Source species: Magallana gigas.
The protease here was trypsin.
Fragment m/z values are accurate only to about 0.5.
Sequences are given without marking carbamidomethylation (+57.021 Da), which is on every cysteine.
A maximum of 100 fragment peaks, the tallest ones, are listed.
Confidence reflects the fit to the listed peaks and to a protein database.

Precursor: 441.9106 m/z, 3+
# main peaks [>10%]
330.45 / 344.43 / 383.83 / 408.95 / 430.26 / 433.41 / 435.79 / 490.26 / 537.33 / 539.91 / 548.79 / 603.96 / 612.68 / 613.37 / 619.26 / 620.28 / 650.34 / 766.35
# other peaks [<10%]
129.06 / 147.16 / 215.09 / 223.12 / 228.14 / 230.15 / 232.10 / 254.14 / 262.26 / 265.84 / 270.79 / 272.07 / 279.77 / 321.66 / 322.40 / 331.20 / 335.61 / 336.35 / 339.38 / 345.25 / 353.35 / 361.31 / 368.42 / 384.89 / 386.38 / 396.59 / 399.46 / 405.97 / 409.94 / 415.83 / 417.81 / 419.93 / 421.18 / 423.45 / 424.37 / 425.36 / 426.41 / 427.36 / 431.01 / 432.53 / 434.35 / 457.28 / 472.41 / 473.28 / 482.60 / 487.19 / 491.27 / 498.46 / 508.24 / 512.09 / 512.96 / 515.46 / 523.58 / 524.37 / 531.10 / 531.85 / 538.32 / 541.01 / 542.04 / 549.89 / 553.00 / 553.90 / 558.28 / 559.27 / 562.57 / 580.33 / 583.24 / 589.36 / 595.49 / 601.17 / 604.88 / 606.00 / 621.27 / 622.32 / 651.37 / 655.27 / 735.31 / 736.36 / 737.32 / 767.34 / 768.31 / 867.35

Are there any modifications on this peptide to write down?
No modifications to list.

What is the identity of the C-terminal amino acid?
That is lysine (K).

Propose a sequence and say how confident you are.
VKTQTFEETIK 99%

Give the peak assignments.
147.16 is y_1, 490.26 is y_4, 619.26 is y_5, 766.35 is y_6, 383.83 is y_6^2, 548.79 is y_9^2, 612.68 is y_10^2, 228.14 is b_2, 457.28 is b_4, 558.28 is b_5, 353.35 is b_6^2, 539.91 is y_9-18^2, 603.96 is y_10-18^2, 408.95 is b_7-18^2 or y_10^3, 491.27 is y_4 13C, 620.28 is y_5 13C, 767.34 is y_6 13C

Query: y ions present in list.
y1, y4, y5, y6, y9 and y10.

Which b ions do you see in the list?
b2, b4, b5 and b6.

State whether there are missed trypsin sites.
Yes: after K2 (1 in all).